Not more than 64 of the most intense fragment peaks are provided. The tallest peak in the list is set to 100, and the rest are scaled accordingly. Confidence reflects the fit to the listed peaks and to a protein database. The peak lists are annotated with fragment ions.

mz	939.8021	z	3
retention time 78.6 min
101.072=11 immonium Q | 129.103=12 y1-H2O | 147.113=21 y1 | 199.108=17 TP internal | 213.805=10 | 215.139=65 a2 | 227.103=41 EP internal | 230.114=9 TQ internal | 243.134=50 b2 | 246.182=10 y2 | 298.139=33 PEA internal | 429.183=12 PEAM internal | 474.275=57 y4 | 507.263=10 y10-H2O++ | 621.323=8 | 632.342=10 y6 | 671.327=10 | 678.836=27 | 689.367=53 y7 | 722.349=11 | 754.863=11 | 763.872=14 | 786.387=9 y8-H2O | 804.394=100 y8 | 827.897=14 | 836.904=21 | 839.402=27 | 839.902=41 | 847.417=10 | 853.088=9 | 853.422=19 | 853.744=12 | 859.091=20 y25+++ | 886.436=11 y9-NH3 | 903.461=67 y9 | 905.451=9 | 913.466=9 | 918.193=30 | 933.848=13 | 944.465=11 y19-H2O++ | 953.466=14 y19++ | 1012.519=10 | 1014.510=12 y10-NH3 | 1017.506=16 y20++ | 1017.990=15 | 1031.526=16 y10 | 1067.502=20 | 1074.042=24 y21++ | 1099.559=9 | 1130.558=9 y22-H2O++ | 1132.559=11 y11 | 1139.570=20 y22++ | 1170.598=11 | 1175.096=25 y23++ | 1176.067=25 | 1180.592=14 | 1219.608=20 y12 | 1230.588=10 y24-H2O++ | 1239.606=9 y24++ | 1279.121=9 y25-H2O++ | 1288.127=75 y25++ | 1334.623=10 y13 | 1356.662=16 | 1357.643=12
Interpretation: IEPEAMLQSRVSAADSTQVDGGTPMVK (0.99)
Modifications: none
Calculated mass: 2816.3684 Da
Error: +5.7 ppm
Cleavages seen: 18 of 26
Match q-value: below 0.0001
Protein match: Band 4.1-like protein 1 (Epb41l1, Q9Z2H5)
Taxon: Mus musculus
Neutral mass: 2816.384 Da
Residues whose order the peaks leave open: I1-E2, S9-A14, G22-T23, P24-M25

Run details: The origin of the sample is Mus musculus. Peptides were generated by digestion with trypsin. Mass spectrometer: Q Exactive HF. Fragmentation method: HCD.